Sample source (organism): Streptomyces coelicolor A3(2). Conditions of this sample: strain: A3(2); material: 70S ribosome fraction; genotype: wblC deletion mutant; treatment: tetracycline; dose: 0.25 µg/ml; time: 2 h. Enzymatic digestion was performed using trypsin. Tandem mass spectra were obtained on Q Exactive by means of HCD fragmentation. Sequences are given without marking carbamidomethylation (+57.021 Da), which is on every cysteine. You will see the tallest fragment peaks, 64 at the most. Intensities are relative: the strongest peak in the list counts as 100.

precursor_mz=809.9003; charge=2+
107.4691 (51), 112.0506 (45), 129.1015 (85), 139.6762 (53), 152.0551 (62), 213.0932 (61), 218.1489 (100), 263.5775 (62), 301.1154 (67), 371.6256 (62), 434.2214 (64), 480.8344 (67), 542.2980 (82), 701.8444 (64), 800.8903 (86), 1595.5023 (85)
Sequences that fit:
1) RAAKDAEGSAEVSEAK (0.60)
Peak identities:
107.4691 51 ?
112.0506 45 ?
129.1015 85 y1-H2O
139.6762 53 ?
152.0551 62 ?
213.0932 61 ?
218.1489 100 y2
263.5775 62 ?
301.1154 67 ?
371.6256 62 ?
434.2214 64 y4
480.8344 67 ?
542.2980 82 b5
701.8444 64 ?
800.8903 86 precursor-H2O++
1595.5023 85 ?